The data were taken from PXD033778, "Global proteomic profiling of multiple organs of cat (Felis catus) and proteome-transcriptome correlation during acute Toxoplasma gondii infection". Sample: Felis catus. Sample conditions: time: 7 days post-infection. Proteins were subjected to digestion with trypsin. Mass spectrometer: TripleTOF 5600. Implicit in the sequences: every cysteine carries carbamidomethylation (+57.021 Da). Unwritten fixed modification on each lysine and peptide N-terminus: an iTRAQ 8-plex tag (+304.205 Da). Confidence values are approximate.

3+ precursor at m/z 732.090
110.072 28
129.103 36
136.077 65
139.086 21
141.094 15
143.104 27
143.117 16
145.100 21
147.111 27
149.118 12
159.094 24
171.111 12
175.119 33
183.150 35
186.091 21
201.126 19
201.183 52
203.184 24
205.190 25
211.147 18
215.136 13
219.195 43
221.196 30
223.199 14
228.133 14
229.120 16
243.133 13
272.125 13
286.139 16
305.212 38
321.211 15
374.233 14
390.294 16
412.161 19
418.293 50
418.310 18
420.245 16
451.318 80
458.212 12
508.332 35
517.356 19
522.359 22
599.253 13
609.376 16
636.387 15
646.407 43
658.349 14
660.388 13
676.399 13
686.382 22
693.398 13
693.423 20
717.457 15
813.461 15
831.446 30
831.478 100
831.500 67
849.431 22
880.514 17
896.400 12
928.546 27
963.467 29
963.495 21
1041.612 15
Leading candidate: IVEANPLLEAFGNAK (99%)
Modifications: only the fixed ones
Calculated monoisotopic mass: 2193.2619 Da
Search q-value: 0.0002
From protein: Unconventional myosin-VI (MYO6, A0ABI7XDY8)
Location: 182-196
Taxon: Felis catus
Measured neutral mass: 2193.248 Da
Residues the ladder does not order: L8-F11
Matched peaks:
110.072 28 none
129.103 36 none
136.077 65 none
139.086 21 none
141.094 15 none
143.104 27 none
143.117 16 none
145.100 21 none
147.111 27 none
149.118 12 none
159.094 24 none
171.111 12 none
175.119 33 none
183.150 35 none
186.091 21 none
201.126 19 none
201.183 52 none
203.184 24 none
205.190 25 none
211.147 18 none
215.136 13 none
219.195 43 none
221.196 30 none
223.199 14 none
228.133 14 none
229.120 16 none
243.133 13 none
272.125 13 none
286.139 16 none
305.212 38 intact tag
321.211 15 none
374.233 14 none
390.294 16 a1
412.161 19 none
418.293 50 b1
418.310 18 none
420.245 16 none
451.318 80 y1
458.212 12 none
508.332 35 none
517.356 19 b2
522.359 22 y2
599.253 13 none
609.376 16 none
636.387 15 y3
646.407 43 b3
658.349 14 none
660.388 13 none
676.399 13 y4-NH3
686.382 22 none
693.398 13 none
693.423 20 y4
717.457 15 b4
813.461 15 b5-H2O
831.446 30 none
831.478 100 b5
831.500 67 none
849.431 22 none
880.514 17 none
896.400 12 none
928.546 27 b6
963.467 29 none
963.495 21 none
1041.612 15 b7